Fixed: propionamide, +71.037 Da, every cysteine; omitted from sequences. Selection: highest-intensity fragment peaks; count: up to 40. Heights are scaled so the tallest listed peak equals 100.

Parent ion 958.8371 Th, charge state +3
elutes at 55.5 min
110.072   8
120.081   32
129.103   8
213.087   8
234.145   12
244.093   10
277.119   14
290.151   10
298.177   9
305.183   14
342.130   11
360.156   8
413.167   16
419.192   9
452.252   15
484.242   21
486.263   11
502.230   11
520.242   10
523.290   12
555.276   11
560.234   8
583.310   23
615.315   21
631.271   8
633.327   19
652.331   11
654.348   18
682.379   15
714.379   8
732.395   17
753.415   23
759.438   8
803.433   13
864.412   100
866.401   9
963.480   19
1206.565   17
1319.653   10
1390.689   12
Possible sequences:
1. AAFETLVAPVTGEVVALDQVPDEAFASK, 99%
Modified residues: none
Molecular formula: C130H204N30O43
Theoretical neutral mass: 2873.4699 Da
Precursor neutral mass: 2873.489 Da
Order not fixed by the main ion series: A1-F3, P9-V15, D18-Q19, P21-D22, S27-K28
Fragment annotation:
  120.08 immonium F
  129.10 y1-H2O
  213.09 internal PD
  234.15 y2
  244.09 internal DQ
  277.12 internal FE
  290.15 b3
  298.18 internal PVT
  305.18 y3
  342.13 internal PDE
  413.17 internal PDEA
  419.19 b4
  452.25 y4
  484.24 internal PVTGE
  502.23 b5-H2O
  520.24 b5
  523.29 y5
  560.23 internal PDEAF
  583.31 internal PVTGEV
  615.32 b6-H2O
  631.27 internal PDEAFA
  633.33 b6
  652.33 y6
  714.38 b7-H2O
  732.40 b7
  803.43 b8
  864.41 y8
  963.48 y9
  1206.57 y11
  1319.65 y12
  1390.69 y13

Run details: Proteins were cut into peptides with trypsin. Run on Q Exactive.